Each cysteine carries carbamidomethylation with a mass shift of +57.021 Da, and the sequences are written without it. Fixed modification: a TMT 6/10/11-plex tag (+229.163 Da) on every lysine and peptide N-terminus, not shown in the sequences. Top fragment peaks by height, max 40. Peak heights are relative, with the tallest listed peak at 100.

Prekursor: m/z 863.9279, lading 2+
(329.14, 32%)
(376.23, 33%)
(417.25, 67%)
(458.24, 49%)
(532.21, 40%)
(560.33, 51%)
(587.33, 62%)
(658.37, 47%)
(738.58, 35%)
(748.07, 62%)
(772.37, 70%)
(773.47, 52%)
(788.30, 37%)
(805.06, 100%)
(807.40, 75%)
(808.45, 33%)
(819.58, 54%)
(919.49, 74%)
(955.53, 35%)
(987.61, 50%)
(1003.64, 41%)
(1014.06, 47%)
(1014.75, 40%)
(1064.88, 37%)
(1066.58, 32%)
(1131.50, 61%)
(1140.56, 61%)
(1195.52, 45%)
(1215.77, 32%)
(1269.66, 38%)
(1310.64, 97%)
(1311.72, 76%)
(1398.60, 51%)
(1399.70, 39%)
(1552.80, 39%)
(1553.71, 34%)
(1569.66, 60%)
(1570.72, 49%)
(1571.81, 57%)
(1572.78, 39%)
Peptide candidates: {"VEEANFFEDLER": 0.99}
PTMs: only the fixed ones
Chemical formula: C74[13C]4H116N17[15N]O26
Precursor mass error: -0.0 ppm
Intensity explained: 49%
Bond coverage: 10 of 11
Measured neutral mass: 1725.841 Da
Identified fragments: b9 = 1310.64 | b9 13C = 1311.72 | b6 = 919.49 | b5 = 772.37 | y3 = 417.25 | b3 = 587.33 | y9 = 1140.56 | y11 = 1398.60 | b2 = 458.24 | b4 = 658.37 | b8 = 1195.52 | y4 = 532.21 | y11 13C = 1399.70 | b11 = 1552.80 | y10 = 1269.66 | y7 = 955.53 | b11 13C = 1553.71 | b1 = 329.14 | b7 = 1066.58

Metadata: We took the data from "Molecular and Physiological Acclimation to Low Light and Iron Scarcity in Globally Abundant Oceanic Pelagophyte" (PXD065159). Sample species: Pelagomonas calceolata. Recorded for this sample: strain: CCMP1756; material: cells; medium: Aquil synthetic seawater; mixed conditions: iron replete, deplete and resupply at high and low light, day and night, plus pooled reference; fraction: 10. Proteins were subjected to digestion with trypsin. The peptide ions were fragmented by CID; the mass spectrometer was LTQ Orbitrap Velos. Fragment masses are of low resolution, good to about 0.5 m/z.